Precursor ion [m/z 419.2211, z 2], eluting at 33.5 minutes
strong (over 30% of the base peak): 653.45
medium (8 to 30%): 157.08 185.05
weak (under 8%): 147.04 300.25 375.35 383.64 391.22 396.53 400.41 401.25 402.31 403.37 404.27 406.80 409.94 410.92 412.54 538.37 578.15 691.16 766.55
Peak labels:
y4 538.37
y5 653.45
y6 766.55
y6²⁺ 383.64
b2 185.05
b6 691.16
a2 157.08
Candidate: ALDDYIK - 45% / AIDDYIK - 45%
I/L variants: identical fragment masses.

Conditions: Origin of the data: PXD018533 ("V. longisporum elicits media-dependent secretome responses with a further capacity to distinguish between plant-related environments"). This sample is of Verticillium longisporum origin. Sample details: strain: Vl43; material: culture supernatant (exoproteome); medium: simulated xylem medium; time: 4 days in test medium after 4 days pre-culture. Enzyme: trypsin. Fragment spectra were generated by CID and measured on LTQ Orbitrap Velos. MS2 resolution: low (0.5 m/z tolerance).